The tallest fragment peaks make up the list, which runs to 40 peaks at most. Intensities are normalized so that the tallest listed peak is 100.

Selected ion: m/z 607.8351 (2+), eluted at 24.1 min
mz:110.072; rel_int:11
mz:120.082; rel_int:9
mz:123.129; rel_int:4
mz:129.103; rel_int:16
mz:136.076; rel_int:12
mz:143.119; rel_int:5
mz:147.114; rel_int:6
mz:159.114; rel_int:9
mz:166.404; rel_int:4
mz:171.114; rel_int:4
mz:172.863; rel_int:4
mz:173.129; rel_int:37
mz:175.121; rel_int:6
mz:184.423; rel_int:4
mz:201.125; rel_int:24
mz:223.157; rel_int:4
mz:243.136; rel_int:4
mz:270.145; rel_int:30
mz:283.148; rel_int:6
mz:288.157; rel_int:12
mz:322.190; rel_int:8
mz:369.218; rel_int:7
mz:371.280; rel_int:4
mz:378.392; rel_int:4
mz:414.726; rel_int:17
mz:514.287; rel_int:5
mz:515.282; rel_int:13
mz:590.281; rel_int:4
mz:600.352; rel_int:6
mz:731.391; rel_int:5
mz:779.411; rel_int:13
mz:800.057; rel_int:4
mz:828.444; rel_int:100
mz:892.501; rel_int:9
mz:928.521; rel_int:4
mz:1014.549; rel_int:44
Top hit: TVSVPMNPITR
P(correct): 0.99
Mods: none; Theoretical neutral mass: 1213.6489 Da; Explained intensity: 63%; Backbone bonds with an ion: 6 of 10; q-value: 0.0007; Protein match: Site-specific integrase (C3Y92_05805, A0A4P6HI13); Position in protein: 258-268; Measured neutral mass: 1213.656 Da
Fragment ions:
| m/z | ion |
|---|---|
| 175.121 | y1 +R |
| 600.352 | y5 |
| 731.391 | y6 +M |
| 828.444 | y7 +P |
| 414.726 | y7^2+ |
| 1014.549 | y9 +SV |
| 201.125 | b2 +TV |
| 288.157 | b3 +S |
| 270.145 | b3-H2O |
| 369.218 | b4-H2O |
| 173.129 | a2 |

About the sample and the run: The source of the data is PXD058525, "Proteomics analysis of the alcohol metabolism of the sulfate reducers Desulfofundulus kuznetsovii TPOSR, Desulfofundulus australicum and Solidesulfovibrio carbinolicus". Digestion protease: trypsin. Acquisition: HCD on Orbitrap Exploris 480.